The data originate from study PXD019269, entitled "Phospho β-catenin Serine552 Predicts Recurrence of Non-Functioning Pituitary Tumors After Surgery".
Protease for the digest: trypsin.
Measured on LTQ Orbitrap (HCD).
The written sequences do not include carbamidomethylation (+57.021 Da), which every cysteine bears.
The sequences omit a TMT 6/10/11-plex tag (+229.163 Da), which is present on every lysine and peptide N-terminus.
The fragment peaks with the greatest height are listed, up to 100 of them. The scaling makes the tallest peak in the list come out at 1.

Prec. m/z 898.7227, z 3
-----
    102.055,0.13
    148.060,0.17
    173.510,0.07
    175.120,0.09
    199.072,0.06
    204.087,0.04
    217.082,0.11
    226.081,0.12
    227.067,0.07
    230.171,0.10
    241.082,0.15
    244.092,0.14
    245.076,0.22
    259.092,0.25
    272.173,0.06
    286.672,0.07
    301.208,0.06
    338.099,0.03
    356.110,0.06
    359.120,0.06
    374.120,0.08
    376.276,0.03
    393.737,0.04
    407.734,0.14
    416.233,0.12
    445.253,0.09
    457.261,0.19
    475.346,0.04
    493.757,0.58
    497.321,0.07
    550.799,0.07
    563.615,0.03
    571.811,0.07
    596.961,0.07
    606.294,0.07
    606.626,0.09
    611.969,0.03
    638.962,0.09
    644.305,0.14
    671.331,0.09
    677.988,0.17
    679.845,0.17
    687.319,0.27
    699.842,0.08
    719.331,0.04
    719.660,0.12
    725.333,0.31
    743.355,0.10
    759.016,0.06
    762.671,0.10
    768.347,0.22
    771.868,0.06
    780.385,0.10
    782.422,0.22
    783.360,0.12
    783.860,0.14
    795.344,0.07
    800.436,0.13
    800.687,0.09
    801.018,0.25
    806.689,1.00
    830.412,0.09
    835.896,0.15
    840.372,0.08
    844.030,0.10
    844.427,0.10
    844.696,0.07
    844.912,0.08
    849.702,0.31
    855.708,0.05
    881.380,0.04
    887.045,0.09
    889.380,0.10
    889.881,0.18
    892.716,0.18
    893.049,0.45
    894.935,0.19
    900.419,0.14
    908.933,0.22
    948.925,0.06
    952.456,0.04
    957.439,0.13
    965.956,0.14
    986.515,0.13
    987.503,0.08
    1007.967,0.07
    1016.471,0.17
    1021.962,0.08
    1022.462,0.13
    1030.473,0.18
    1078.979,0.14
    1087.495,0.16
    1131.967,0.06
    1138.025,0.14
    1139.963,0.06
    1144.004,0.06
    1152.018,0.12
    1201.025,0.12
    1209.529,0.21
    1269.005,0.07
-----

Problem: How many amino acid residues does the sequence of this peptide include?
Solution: Length: 22 residues.

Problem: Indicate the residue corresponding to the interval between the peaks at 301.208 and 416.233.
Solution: Gap: 115.025 | Match: aspartate (D) | Residue mass: 115.027

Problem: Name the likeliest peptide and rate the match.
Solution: ADRLEGDRSEGSGQENENEDEE, high, 99%

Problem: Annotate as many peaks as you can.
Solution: immonium E (102.055); y1 (148.060); tag ion (230.171); y2-H2O (259.092); b3++ (286.672); b1 (301.208); int(NED) (359.120); y3-H2O (374.120); b5++ (407.734); b2 (416.233); b7++ (493.757); b8++ (571.811); b10-NH3++ (671.331); b10++ (679.845); b11-NH3++ (699.842); b12-NH3++ (743.355); b13-NH3++ (771.868); b13++ (780.385); b14-NH3++ (835.896); prec-H2O+++ (892.716); prec-NH3+++ (893.049); b15-NH3++ (900.419); b15++ (908.933); b16-NH3++ (957.439); b16++ (965.956); b7 (986.515); b17-NH3++ (1021.962); b17-NH3++ isotope (1022.462); b17++ (1030.473); b18-NH3++ (1078.979); b18++ (1087.495); y20++ (1139.963); b19++ (1152.018); b20-NH3++ (1201.025); b20++ (1209.529)

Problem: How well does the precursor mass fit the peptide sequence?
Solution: m/z (calc) = 898.7235; error = -0.9 ppm.

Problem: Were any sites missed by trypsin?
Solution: Count: 2. Location: after R3 and R8.

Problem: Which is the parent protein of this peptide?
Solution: DDB1- and CUL4-associated factor 6 (DCAF6, Q58WW2), residues 839 to 860.